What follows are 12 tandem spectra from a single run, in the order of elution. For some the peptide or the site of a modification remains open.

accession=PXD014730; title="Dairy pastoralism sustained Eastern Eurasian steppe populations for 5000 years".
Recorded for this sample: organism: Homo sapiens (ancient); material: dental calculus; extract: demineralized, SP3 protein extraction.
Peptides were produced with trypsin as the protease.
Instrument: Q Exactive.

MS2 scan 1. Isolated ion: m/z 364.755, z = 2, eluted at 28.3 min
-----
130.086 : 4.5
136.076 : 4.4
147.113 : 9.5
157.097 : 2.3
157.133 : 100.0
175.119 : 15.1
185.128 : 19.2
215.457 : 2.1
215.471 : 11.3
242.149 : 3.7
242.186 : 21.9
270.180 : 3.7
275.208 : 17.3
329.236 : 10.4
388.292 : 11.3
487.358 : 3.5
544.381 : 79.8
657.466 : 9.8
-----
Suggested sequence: ALGVLKK - 0.95
Elemental formula: C34H65N9O8; Cleavages seen: 6 of 6; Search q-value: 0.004
Explained peaks: 130.09 (y1-NH3) | 147.11 (y1) | 157.10 (internal GV) | 157.13 (a2) | 185.13 (b2) | 242.15 (b3) | 242.19 (internal LK) | 270.18 (internal LGV) | 275.21 (y2) | 329.24 (y6^2) | 388.29 (y3) | 487.36 (y4) | 544.38 (y5) | 657.47 (y6)

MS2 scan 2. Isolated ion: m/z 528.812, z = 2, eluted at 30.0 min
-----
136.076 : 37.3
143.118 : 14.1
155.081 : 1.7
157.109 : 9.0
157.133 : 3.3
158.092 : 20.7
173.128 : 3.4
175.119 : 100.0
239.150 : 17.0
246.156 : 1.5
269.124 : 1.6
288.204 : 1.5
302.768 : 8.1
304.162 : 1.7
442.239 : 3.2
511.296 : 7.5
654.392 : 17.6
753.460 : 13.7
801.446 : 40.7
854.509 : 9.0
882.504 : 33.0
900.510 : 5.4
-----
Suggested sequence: unidentified

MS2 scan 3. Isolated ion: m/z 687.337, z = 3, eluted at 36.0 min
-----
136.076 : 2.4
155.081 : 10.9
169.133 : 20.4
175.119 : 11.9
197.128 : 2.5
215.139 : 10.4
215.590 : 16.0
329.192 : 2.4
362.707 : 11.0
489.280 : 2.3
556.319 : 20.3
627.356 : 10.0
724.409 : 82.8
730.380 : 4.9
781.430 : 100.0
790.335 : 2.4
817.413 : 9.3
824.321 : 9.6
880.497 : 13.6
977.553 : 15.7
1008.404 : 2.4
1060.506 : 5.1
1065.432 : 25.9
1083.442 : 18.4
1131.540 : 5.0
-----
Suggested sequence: none found

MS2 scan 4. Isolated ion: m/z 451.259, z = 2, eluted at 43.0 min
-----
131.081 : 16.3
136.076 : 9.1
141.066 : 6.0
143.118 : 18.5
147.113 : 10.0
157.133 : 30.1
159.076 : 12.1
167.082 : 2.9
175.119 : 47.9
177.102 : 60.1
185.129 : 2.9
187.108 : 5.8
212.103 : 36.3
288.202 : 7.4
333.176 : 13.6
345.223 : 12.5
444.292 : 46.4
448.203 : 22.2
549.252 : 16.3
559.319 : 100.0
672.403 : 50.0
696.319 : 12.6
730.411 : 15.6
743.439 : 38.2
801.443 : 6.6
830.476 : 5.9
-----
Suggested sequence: ASALDVVAR - 0.99
Elemental formula: C38H68N12O13; Cleavages seen: 7 of 8; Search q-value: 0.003
Explained peaks: 131.08 (a2) | 141.07 (b2-H2O) | 157.13 (internal AL-CO) | 159.08 (b2) | 175.12 (y1) | 185.13 (internal AL) | 212.10 (b3-H2O) | 345.22 (y3) | 444.29 (y4) | 559.32 (y5) | 672.40 (y6) | 743.44 (y7) | 830.48 (y8)

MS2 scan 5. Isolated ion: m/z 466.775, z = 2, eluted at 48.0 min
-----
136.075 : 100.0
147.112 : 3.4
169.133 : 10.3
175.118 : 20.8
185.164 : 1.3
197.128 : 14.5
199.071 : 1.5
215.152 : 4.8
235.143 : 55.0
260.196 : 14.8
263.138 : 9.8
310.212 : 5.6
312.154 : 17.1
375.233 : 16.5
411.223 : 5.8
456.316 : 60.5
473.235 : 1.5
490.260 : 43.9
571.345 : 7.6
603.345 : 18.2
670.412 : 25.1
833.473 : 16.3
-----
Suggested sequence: VYVDPVIK - 0.95
Elemental formula: C45H73N9O12; Cleavages seen: 6 of 7; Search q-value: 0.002
Explained peaks: 136.08 (imm(Y)) | 147.11 (y1) | 169.13 (internal PV-CO) | 197.13 (internal PV) | 235.14 (a2) | 260.20 (y2) | 263.14 (b2) | 310.21 (internal PVI) | 312.15 (internal VDP) | 411.22 (internal VDPV) | 456.32 (y4) | 571.35 (y5) | 670.41 (y6) | 833.47 (y7)

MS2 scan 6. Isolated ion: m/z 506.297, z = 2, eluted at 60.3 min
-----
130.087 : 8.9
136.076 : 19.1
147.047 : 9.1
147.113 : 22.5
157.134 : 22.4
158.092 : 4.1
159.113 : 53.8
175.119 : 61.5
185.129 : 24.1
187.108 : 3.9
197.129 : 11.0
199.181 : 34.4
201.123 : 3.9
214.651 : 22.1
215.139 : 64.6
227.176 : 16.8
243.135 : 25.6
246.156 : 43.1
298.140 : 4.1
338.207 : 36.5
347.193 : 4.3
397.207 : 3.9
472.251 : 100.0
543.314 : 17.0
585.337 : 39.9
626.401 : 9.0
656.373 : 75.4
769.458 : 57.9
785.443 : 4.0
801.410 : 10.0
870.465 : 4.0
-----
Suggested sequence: ELLALPEAR - 0.95
Elemental formula: C45H78N12O14; Cleavages seen: 6 of 8; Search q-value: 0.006
Explained peaks: 157.13 (internal LA-CO) | 158.09 (y1-NH3) | 175.12 (y1) | 185.13 (internal LA) | 199.18 (internal LL-CO) | 215.14 (a2) | 227.18 (internal LL) | 243.14 (b2) | 246.16 (y2) | 298.14 (internal PEA) | 338.21 (b3-H2O) | 472.25 (y4) | 585.34 (y5) | 656.37 (y6) | 769.46 (y7)

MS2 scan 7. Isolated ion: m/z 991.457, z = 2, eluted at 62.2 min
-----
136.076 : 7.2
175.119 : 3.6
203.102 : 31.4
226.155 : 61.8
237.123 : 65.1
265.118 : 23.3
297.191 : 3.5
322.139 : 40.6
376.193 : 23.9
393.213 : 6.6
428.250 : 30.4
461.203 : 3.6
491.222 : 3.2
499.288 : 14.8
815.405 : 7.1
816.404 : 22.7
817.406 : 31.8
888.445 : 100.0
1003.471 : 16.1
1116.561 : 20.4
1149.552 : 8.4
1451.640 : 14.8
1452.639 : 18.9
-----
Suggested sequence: no confident match

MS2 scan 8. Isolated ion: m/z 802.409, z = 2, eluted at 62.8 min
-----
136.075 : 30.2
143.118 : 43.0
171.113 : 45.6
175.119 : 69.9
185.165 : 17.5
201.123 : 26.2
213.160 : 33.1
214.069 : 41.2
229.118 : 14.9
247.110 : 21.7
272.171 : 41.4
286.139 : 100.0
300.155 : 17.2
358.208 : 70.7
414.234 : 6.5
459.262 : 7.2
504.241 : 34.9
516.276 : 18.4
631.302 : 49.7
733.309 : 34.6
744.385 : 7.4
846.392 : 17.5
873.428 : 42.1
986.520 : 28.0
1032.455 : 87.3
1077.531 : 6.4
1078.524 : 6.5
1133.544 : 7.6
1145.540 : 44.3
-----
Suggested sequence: LVVM(+15.99)IGEIGGDAEER - 0.95
Elemental formula: C67H114N18O25S; Cleavages seen: 7 of 14; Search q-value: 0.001
Explained peaks: 175.12 (y1) | 185.17 (a2) | 213.16 (b2) | 300.16 (internal IGE) | 459.26 (b4) | 504.24 (y4) | 733.31 (y7) | 846.39 (y8) | 1032.46 (y10) | 1145.54 (y11)
Probable co-eluting peptide: AVDLAM(+15.99)IELDGTPNK, 2+, precursor 801.91. Ions: 171.11 (b2) | 286.14 (b3) | 358.21 (y3) | 516.28 (y5) | 631.30 (y6) | 744.39 (y7) | 873.43 (y8) | 1133.54 (y10)

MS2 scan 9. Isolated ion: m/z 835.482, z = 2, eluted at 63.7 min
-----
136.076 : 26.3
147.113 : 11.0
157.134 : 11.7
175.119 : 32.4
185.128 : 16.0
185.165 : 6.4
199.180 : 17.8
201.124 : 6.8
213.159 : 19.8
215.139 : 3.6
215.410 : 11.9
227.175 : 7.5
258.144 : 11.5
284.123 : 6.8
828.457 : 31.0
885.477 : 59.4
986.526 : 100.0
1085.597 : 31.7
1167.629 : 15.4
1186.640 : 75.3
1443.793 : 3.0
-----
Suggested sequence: LLTGVTVTAPVTSPTGR - 0.90
Elemental formula: C73H128N20O24; Cleavages seen: 6 of 16; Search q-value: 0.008
Explained peaks: 175.12 (y1) | 199.18 (a2) | 201.12 (internal VT) | 215.14 (internal LT) | 227.18 (b2) | 258.14 (internal TGV) | 885.48 (y9) | 986.53 (y10) | 1085.60 (y11) | 1186.64 (y12) | 1443.79 (y15)

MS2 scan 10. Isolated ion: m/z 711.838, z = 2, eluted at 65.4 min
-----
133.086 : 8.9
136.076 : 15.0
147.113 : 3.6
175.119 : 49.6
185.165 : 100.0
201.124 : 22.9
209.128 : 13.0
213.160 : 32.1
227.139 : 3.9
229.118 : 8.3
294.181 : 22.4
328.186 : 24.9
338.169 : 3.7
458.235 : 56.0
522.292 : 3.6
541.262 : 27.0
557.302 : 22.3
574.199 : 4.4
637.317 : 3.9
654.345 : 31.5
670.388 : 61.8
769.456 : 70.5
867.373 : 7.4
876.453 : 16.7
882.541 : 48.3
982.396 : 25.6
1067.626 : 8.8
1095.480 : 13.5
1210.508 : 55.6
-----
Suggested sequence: none found

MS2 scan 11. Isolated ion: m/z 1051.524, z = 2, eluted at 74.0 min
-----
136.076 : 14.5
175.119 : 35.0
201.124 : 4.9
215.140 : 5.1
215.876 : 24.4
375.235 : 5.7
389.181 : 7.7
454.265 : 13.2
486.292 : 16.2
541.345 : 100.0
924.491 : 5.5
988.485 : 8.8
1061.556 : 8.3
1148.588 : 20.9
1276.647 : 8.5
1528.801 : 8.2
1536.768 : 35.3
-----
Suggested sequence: LTFGM(+15.99)PYQSYEIDPAVVR - 0.90
Elemental formula: C96H144N22O29S; Cleavages seen: 7 of 17; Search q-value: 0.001
Explained peaks: 136.08 (imm(Y)) | 175.12 (y1) | 215.14 (b2) | 389.18 (internal PYQ) | 541.35 (y5) | 1061.56 (y9) | 1148.59 (y10) | 1276.65 (y11) | 1536.77 (y13)

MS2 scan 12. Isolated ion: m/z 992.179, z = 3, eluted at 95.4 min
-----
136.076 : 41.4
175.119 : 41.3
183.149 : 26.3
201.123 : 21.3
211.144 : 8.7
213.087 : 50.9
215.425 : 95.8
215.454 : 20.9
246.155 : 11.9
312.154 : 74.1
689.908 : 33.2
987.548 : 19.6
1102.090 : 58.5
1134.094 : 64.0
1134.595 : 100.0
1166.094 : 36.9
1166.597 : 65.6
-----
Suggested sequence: no confident match